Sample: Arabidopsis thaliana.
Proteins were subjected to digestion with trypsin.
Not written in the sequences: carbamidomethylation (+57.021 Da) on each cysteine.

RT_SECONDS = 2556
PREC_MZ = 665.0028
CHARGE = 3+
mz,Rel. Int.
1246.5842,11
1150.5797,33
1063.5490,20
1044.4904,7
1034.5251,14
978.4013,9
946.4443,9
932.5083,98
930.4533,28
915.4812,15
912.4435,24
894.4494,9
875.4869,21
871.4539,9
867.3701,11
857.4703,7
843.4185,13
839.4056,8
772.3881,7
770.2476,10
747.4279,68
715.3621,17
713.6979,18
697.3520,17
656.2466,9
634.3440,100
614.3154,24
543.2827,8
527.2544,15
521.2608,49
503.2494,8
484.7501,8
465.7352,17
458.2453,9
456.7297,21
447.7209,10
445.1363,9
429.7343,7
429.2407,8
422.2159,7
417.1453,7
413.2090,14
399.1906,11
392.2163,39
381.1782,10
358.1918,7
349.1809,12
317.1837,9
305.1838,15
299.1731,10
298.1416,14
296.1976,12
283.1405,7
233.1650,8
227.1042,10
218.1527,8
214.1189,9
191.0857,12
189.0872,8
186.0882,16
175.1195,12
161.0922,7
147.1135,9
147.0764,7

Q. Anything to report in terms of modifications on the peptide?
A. No reportable modification.

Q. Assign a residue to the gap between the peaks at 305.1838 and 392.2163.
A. The separation is 87.0325, consistent with serine (S) at residue mass 87.0320.

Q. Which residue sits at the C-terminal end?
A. K (lysine).

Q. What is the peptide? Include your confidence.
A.
- TSKPEATQSMGQILESSAK [almost certain, 99%]

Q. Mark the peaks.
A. y1 = 147.1135, a2 = 161.0922, GQ internal = 186.0882, b2 = 189.0872, y2 = 218.1527, PE internal = 227.1042, PEA internal = 298.1416, b3-H2O = 299.1731, y3 = 305.1838, b3 = 317.1837, b7-H2O++ = 349.1809, b7++ = 358.1918, y4 = 392.2163, PEAT internal = 399.1906, b8-H2O++ = 413.2090, b8++ = 422.2159, y8-H2O++ = 429.2407, y8-NH3++ = 429.7343, b9-H2O++ = 456.7297, y9-NH3++ = 458.2453, b9++ = 465.7352, y5-H2O = 503.2494, y5 = 521.2608, b5 = 543.2827, b6 = 614.3154, y6 = 634.3440, b7-H2O = 697.3520, b7 = 715.3621, y7 = 747.4279, b8 = 843.4185, y8-H2O = 857.4703, y8 = 875.4869, y17-NH3++ = 894.4494, b9-H2O = 912.4435, y9-NH3 = 915.4812, b9 = 930.4533, y9 = 932.5083, y10 = 1063.5490, y11 = 1150.5797, b12 = 1246.5842

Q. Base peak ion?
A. m/z 634.3440 is assigned as y6, that is, the last 6 residues (LESSAK), charge 1+.

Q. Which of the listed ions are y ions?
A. y1, y2, y3, y4, y5, y6, y7, y8, y9, y10 and y11.

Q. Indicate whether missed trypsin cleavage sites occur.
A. It has none.

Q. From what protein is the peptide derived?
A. PB1 domain-containing protein (AN1_LOCUS7164, A0A654EQW2), residues 180 to 198; the same sequence is also encoded elsewhere (other genes: 5).